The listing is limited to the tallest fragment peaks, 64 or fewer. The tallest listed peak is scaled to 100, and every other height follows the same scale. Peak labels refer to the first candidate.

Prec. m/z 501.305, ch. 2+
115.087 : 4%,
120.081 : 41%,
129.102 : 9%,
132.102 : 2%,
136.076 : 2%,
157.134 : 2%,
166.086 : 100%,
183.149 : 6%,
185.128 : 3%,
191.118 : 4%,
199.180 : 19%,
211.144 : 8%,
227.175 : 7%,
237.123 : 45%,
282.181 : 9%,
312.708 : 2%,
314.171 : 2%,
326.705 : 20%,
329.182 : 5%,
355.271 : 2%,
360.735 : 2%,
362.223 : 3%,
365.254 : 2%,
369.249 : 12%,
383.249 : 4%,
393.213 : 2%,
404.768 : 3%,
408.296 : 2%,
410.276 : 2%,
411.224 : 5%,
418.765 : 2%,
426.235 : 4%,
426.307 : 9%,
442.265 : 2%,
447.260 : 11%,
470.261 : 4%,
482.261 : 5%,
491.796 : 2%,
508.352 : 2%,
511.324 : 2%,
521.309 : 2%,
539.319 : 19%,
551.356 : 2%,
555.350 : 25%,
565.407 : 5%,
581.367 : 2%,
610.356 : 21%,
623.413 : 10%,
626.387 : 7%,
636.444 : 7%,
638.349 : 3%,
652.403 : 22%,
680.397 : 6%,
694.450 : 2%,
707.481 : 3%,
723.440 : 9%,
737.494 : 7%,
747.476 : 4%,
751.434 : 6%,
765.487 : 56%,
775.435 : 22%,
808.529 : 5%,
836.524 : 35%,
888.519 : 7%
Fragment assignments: y1+ at 166.09; y2+ at 237.12; y4+ at 447.26; y7+ at 775.44; y8+ at 888.52; b2+ at 227.18; b3+ at 355.27; b4+ at 426.31; b5+ at 555.35; b6+ at 652.40; b6++ at 326.71; b7+ at 765.49; b7++ at 383.25; b8+ at 836.52; b8++ at 418.77; b4-H2O+ at 408.30; b7-H2O+ at 747.48; a2+ at 199.18; a7+ at 737.49; a8+ at 808.53; internal LA-CO at 157.13; internal PL-CO at 183.15; internal LA at 185.13; internal PL at 211.14; internal PLA at 282.18; internal KAE at 329.18; internal AEPL at 411.22; internal KAEP at 426.24; internal LKAE at 442.27; Imm-F at 120.08
Interpretation: LLKAEPLAF - 0.99
Formula: C49H80N10O12
Calculated monoisotopic mass: 1000.5957 Da
Taxon: Homo sapiens
Observed mass: 1000.595 Da
Stretches of unproven order: none

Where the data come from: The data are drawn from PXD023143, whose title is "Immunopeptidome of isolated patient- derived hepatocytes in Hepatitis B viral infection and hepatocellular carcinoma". The sample is from Homo sapiens. Sample conditions: extract: HLA-I bound peptides (immunoprecipitation). Protease treatment was omitted before the peptides were measured. Instrument: Orbitrap Fusion Lumos (fragmentation by HCD).